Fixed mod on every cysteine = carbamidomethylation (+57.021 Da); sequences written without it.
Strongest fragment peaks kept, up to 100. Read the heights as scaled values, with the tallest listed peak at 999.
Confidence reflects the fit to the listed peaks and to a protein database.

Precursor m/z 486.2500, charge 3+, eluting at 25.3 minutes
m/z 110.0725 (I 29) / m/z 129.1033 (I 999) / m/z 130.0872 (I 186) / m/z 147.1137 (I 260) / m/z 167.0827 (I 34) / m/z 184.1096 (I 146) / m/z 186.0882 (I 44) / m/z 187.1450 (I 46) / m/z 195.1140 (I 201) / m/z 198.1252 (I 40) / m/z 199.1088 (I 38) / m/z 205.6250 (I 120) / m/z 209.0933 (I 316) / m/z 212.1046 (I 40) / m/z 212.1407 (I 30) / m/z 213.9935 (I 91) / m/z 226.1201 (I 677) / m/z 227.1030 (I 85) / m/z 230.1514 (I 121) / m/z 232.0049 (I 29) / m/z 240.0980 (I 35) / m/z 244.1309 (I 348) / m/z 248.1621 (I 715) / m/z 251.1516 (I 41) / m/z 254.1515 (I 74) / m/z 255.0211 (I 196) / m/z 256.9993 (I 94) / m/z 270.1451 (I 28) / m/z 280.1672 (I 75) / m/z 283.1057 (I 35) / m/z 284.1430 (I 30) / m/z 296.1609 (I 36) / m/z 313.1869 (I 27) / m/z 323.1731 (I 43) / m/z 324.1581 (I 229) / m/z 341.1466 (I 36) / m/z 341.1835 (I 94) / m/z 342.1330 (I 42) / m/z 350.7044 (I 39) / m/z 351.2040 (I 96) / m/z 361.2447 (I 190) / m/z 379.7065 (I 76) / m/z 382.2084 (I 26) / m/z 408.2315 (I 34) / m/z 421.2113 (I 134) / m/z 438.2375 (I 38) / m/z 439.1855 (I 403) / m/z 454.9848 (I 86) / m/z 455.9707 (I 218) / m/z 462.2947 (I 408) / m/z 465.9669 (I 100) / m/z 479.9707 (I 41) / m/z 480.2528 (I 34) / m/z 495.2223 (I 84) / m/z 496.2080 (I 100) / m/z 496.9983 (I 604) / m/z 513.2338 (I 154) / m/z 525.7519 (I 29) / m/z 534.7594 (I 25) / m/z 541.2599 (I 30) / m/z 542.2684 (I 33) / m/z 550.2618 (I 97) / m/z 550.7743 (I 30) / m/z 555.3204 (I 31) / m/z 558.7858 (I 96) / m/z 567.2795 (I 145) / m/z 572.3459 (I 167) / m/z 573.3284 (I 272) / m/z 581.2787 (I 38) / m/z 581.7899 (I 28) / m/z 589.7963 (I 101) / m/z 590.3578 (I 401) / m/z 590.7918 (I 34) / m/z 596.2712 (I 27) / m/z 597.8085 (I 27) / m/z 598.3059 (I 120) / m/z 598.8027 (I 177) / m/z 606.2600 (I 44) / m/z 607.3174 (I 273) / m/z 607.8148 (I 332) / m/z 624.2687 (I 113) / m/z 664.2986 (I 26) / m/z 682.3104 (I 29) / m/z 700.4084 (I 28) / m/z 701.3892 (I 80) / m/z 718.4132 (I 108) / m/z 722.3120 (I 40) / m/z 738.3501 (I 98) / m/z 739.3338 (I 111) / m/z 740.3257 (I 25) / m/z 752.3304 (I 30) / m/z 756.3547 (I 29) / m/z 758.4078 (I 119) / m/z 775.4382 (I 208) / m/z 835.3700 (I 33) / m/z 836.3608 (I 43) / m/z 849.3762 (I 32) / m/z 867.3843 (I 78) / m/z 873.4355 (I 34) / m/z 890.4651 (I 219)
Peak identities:
y1 +K: 147.1137
y2 +T: 248.1621
y3 +I: 361.2447
y4 +T: 462.2947
y5 +Q: 590.3578
y6 +Q: 718.4132
y7 +G: 775.4382
y8 +N(deam): 890.4651
y10²⁺ +PE: 558.7858
y11²⁺ +P: 607.3174
b2 +DK: 244.1309
b3 +P: 341.1835
b4 +P: 438.2375
b5 +E: 567.2795
b5²⁺: 284.1430
b6 +N(deam): 682.3104
b7 +G: 739.3338
b8 +Q: 867.3843
y1-H2O: 129.1033
y1-NH3: 130.0872
y2-H2O: 230.1514
y5-H2O: 572.3459
y5-NH3: 573.3284
y6-H2O: 700.4084
y6-NH3: 701.3892
y6-H2O²⁺: 350.7044
y6-NH3²⁺: 351.2040
y7-NH3: 758.4078
y7-NH3²⁺: 379.7065
y8-NH3: 873.4355
y10-NH3²⁺: 550.2618
y11-H2O²⁺: 598.3059
y11-NH3²⁺: 598.8027
b2-H2O: 226.1201
b2-NH3: 227.1030
b3-H2O: 323.1731
b3-NH3: 324.1581
b4-NH3: 421.2113
b6-H2O: 664.2986
b7-NH3: 722.3120
b8-H2O: 849.3762
a3: 313.1869
p-H2O³⁺: 480.2528
internal GQ: 186.0882
internal PP: 195.1140
internal PEN(deam): 342.1330
internal PPEN(deam): 439.1855
internal PPEN(deam)G: 496.2080
internal PPEN(deam)GQ: 624.2687
y11²⁺ isotope: 607.8148
Leading candidate: DKPPEN(deam)GQQTITK (99%)
Modified residues: deamidation on N6; Error: +5.2 ppm; Cleavages seen: 11 of 12; Organism: Homo sapiens; Neutral mass: 1455.728 Da

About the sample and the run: Species: Homo sapiens. Fragment ions were generated by HCD.